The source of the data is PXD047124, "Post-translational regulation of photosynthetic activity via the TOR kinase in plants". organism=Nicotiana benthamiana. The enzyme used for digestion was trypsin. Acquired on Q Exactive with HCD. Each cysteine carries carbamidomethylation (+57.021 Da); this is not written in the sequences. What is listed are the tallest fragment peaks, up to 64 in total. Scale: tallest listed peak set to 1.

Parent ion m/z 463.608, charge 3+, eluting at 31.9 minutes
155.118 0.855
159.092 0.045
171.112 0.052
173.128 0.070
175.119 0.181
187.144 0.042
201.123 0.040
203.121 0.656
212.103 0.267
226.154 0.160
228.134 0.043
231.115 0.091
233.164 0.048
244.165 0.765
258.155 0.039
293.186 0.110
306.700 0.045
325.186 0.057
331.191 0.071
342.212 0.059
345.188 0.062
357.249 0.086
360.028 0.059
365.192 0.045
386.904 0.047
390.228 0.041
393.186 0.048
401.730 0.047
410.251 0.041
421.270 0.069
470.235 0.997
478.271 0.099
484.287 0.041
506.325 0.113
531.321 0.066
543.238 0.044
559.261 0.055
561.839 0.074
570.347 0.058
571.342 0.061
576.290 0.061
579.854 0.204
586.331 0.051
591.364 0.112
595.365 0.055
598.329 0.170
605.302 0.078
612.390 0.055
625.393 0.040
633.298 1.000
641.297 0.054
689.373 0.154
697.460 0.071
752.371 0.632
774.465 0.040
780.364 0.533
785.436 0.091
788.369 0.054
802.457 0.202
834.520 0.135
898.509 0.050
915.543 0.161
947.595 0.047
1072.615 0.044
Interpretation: VMPNIHNLLLPK (99%)
Modified residues: none | Theoretical neutral mass: 1387.8010 Da | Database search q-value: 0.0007 | Peptide ends: one end was not made by the enzyme
Fragment matches:
ion	m/z
a2	203.12
y2-H2O	226.15
b2	231.12
y2	244.17
internal-PNI	325.19
y3	357.25
internal-NIH	365.19
y10(3+)	386.90
y9(2+)	531.32
y10-NH3(2+)	571.34
internal-PNIHN	576.29
y10(2+)	579.85
internal-PNIHNL	689.37
y6	697.46
y7	834.52
y8	947.60